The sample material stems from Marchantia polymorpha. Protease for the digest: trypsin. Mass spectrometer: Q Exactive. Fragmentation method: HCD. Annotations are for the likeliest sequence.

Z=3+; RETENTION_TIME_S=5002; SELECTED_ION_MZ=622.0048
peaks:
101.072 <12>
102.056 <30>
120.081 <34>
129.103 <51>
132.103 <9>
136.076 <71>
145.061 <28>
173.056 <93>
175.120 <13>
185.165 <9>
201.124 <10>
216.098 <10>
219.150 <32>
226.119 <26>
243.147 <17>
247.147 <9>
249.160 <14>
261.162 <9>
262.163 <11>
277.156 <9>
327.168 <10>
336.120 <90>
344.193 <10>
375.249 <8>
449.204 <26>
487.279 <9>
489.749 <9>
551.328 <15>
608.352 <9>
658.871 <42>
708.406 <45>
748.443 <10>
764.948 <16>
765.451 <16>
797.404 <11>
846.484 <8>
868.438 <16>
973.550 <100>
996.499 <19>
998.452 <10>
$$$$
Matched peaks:
175.12	y1 +R
748.44	y6
973.55	y8 +PQ
487.28	y8^2
551.33	y9^2 +K
608.35	y10^2 +N
658.87	y11^2 +T
708.41	y12^2 +V
764.95	y13^2 +L
846.48	y14^2 +Y
173.06	b1 +[Carbamyl]-E
336.12	b2 +Y
449.20	b3 +L
145.06	a1
201.12	int(VT)
216.10	int(TN)
226.12	int(PQ)
243.15	int(NK)
249.16	int(YL-CO)
277.16	int(YL)
344.19	int(TNK)
101.07	Imm-Q
102.06	Imm-E
120.08	Imm-F
136.08	Imm-Y
765.45	y13^2 M+1
Shortlist:
* [Carbamyl]-EYLVTNKPQFAEIIR (confidence 0.90)
Precursor neutral mass: 1862.993 Da | Order not shown by the fragments: P8-Q9, F10-I14